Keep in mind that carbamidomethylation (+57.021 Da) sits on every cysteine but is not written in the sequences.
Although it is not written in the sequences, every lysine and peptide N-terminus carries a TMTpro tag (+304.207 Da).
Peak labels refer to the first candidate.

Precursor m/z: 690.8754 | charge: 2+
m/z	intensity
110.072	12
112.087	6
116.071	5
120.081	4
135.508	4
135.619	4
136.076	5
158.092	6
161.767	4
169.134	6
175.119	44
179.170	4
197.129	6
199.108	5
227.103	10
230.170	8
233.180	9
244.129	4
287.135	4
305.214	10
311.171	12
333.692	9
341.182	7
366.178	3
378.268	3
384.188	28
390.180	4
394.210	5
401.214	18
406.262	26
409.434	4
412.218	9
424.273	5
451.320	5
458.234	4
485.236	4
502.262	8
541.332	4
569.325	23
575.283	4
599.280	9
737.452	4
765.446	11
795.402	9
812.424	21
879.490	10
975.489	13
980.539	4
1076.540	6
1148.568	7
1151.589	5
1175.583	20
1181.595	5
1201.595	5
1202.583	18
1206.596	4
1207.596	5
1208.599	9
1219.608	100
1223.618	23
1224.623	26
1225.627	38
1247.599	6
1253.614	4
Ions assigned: y1 (175.119), y3 (401.214), y4 (502.262), y7 (812.424), y8 (975.489), b1 (406.262), b2 (569.325), b4 (765.446), b5 (879.490), b6 (980.539), y1-NH3 (158.092), y2-NH3 (287.135), y3-NH3 (384.188), y4-NH3 (485.236), y5-NH3 (599.280), y7-NH3 (795.402), a1 (378.268), a2 (541.332), a4 (737.452), internal PVN (311.171), internal PVNT (412.218), R-NH3 immonium (112.087), Y immonium (136.076), tag ion (305.214)
Plausible peptides:
- TYPVNTPER - very high
PTMs: only the fixed ones | Molecular formula: C55[13C]7H98N14[15N]2O19 | Bond coverage: 6 of 8 | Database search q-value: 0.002 | Neutral mass: 1379.736 Da | Stretches of unproven order: P3-V4, P7-E8

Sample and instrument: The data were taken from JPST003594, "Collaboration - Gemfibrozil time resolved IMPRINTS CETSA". The sample under study is from Homo sapiens. Recorded for this sample: strain: PC3; fraction: 5. Digested with trypsin. These are HCD spectra acquired on Q Exactive.